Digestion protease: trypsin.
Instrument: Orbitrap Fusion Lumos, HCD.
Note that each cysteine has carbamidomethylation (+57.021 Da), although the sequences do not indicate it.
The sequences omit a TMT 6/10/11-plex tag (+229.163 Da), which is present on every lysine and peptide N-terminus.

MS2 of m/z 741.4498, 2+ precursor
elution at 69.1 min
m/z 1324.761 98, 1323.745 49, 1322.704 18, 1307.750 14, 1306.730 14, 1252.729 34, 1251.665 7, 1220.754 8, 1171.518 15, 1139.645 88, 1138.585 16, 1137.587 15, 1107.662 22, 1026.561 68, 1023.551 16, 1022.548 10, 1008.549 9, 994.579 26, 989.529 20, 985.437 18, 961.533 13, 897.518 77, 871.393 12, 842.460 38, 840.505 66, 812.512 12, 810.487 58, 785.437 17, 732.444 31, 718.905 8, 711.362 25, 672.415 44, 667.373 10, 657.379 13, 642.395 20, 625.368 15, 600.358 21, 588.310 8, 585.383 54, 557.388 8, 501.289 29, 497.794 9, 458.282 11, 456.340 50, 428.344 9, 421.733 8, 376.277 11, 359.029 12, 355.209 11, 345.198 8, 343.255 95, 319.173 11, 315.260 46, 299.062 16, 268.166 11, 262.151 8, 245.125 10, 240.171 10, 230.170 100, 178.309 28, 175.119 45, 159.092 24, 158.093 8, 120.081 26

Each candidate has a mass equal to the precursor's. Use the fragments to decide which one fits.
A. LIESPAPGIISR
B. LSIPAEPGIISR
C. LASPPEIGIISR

Choice A (LIESPAPGIISR). Matched b and y ions stand at 15 for A, 11 for B and 7 for C.

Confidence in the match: 0.99
Ion assignments: y1-NH3 (158.093) | y1 (175.119) | cleaved tag (230.170) | y2-NH3 (245.125) | y2 (262.151) | int PGI (268.166) | a1 (315.260) | b1 (343.255) | a2 (428.344) | b2 (456.340) | a3 (557.388) | b3 (585.383) | y6-NH3 (625.368) | y6 (642.395) | b4 (672.415) | precursor-H2O++ (732.444) | y8 (810.487) | a6 (812.512) | b6 (840.505) | y9 (897.518) | b8 (994.579) | y10-H2O (1008.549) | y10 (1026.561) | b9 (1107.662) | y11 (1139.645) | b10 (1220.754)